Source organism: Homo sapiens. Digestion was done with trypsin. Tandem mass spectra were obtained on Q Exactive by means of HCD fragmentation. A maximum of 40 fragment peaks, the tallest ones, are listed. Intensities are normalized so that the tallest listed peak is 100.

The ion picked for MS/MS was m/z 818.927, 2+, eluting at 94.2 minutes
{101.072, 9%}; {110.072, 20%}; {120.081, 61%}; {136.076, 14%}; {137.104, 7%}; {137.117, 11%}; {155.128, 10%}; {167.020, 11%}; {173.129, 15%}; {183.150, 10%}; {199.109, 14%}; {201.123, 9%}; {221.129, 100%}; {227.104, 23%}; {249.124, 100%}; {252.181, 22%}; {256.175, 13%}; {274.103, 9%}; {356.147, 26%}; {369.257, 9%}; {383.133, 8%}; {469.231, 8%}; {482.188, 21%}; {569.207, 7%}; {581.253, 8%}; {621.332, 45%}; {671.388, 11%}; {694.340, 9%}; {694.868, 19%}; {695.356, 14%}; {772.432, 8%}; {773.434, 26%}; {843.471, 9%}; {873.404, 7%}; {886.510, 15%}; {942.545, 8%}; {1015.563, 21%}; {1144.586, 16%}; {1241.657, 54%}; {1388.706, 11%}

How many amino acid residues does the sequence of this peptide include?
Residue count: 14.

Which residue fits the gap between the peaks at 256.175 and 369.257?
That is a gap of 113.082, so it matches leucine or isoleucine (L/I) (residue mass 113.084).

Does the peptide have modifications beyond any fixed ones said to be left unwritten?
Yes, the peptide has a heavy SILAC label on K14.

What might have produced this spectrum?
1) TFFPEEISSMVLTK[+8.0142], probability 0.99

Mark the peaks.
y_1	155.128
y_2	256.175
y_3	369.257
y_7	773.434
y_8	886.510
y_9	1015.563
y_11	1241.657
y_11²⁺	621.332
y_12	1388.706
y_12²⁺	694.868
b_2	249.124
y_1-H2O	137.117
a_2	221.129
int(IS-CO)	173.129
int(PE-CO)	199.109
int(IS)	201.123
int(PE)	227.104
int(PEE)	356.147
int(PEEI)	469.231
F immonium	120.081

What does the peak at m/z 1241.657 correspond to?
The peak at m/z 1241.657 is the ion y_11, which here means the last 11 residues (PEEISSMVLTK), charge 1+.